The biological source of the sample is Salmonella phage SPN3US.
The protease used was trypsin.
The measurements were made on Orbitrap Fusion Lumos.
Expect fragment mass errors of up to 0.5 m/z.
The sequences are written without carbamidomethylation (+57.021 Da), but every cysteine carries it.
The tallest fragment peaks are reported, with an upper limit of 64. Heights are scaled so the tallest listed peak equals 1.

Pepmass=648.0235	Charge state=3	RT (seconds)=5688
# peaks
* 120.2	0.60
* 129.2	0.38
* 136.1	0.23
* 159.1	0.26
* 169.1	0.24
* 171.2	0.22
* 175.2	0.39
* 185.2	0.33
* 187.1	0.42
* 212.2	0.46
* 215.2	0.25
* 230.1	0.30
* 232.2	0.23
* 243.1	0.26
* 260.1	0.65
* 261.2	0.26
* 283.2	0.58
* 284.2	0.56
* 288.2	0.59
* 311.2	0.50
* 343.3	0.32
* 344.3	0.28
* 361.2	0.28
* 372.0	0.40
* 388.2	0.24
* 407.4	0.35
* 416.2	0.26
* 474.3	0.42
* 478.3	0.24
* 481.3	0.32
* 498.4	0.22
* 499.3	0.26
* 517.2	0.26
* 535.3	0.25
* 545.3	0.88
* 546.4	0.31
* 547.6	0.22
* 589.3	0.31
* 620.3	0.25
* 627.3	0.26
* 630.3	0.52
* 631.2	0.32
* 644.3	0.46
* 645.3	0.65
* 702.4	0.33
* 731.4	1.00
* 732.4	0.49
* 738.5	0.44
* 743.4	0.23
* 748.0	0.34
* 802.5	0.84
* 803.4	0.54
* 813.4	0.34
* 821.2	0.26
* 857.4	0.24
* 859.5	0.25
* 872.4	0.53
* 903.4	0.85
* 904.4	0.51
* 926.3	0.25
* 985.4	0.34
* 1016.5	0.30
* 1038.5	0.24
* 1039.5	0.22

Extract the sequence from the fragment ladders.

Neutral precursor mass: 1941.049 Da, from m/z 648.0235 at charge 3+.

y ions: C-terminus first, starting mass water plus a proton (19.018):
y1 175.2: +156.2 = R
y2 361.2: +186.0 = W
y3 474.3: +113.1 = L/I
y4 545.3: +71.0 = A
y5 644.3: +99.0 = V
y6 731.4: +87.1 = S
y7 802.5: +71.1 = A
y8 903.4: +100.9 = T
y9 1016.5: +113.1 = L/I
Delta (MH+ - last y): 925.6 = an unresolved gap

b series, N-terminal end first, starting from the mass of a proton (1.007):
b2 288.2: +287.2 = a gap (could be M + R, or T + W, in either order)
b3 416.2: +128.0 = K/Q
b4 517.2: +101.0 = T
b5 645.3: +128.1 = K/Q
b7 813.4: +168.1 = a gap (could be A + P, in either order)
b8 926.3: +112.9 = L/I

So far the sequence reads [287.2](K/Q)T(K/Q)[168.1]LLTASVALWR, with masses in place of the unread parts. L = Leu or Ile.

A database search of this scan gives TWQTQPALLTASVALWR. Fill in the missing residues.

Gap 287.2 -> TW (287.127)
Gap 168.1 -> PA (168.090)
Whole peptide: calculated 1941.047 Da, measured 1941.049.

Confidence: 0.99
Peaks accounted for: imm(W) (159.1), y1 (175.2), a2 (260.1), b2 (288.2), y2 (361.2), a3 (388.2), b3 (416.2), y3 (474.3), b4-18 (499.3), b4 (517.2), y4 (545.3), y4 isotope (546.4), y5-17 or b5-18 (627.3), y5 (644.3), b5 (645.3), y6 (731.4), y6 isotope (732.4), y7 (802.5), y7 isotope (803.4), b7 (813.4), y8 (903.4), y8 isotope (904.4), b8 (926.3), y9 (1016.5)